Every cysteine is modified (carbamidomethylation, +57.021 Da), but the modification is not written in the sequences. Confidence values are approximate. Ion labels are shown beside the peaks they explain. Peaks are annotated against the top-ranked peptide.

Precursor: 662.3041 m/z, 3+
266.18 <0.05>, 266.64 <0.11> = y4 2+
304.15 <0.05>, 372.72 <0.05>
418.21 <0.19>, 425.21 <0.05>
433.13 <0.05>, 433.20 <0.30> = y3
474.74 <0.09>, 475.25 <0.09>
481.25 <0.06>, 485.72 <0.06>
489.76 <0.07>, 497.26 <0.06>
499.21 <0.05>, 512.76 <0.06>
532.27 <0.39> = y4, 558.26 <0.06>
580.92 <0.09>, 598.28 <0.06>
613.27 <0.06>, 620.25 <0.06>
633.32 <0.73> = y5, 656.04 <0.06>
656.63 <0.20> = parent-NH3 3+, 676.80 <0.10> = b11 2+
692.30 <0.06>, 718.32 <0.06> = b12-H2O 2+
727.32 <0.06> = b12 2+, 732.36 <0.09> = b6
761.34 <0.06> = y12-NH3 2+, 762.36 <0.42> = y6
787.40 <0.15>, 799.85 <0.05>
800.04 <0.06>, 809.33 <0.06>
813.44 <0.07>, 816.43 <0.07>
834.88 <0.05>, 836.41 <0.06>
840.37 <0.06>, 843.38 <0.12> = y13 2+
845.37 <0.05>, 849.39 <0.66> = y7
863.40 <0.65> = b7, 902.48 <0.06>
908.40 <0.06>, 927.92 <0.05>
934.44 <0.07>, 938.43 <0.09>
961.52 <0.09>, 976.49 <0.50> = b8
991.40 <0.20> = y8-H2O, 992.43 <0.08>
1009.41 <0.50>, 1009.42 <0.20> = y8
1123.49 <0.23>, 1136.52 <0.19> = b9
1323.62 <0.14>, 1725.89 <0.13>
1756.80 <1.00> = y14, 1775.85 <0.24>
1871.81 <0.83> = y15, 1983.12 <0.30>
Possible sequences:
1) IDAFREMICSETVEER	99%
Mods: only the fixed ones
Monoisotopic mass: 1983.9030 Da
Precursor mass error: -6.3 ppm
Bonds covered: 11 of 15

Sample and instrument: Enzymatic digestion was performed using trypsin.